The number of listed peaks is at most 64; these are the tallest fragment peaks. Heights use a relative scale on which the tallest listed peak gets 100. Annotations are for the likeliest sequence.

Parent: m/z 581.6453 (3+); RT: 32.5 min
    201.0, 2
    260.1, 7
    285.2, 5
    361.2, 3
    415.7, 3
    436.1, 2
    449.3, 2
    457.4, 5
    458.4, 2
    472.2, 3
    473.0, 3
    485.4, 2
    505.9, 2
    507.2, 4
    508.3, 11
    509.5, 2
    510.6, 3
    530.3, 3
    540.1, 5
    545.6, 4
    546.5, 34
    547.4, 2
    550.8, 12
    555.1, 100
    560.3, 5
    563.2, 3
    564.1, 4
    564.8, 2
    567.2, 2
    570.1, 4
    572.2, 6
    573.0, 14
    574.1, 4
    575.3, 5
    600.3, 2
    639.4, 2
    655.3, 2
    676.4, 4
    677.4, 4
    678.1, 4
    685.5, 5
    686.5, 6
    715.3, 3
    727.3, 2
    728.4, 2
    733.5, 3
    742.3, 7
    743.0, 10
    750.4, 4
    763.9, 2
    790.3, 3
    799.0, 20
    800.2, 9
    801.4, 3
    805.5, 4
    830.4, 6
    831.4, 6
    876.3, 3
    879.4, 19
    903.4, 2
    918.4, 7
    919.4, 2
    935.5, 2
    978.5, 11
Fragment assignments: 260.1 [y2 +IK] | 600.3 [y5 +QVL] | 715.3 [y6 +D] | 830.4 [y7 +D] | 799.0 [b14^2]
First choice: IEINTNDLDDQVLIK
Posterior probability: 90%
Monoisotopic mass: 1741.9098 Da
Bonds covered: 5 of 14
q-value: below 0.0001
Observed mass: 1741.914 Da

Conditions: Sample species: Eubacterium limosum. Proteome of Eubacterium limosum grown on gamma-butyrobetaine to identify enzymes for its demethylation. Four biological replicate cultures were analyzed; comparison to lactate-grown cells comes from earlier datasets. Sample details: strain: ATCC 8486; genome: CP019962.1; material: cells; treatment: gamma-butyrobetaine as growth substrate; dose: 50 mM; medium: defined anaerobic low salt medium. Digestion protease: trypsin. Instrument for these spectra: Orbitrap Fusion. Fragment m/z values are accurate only to about 0.5.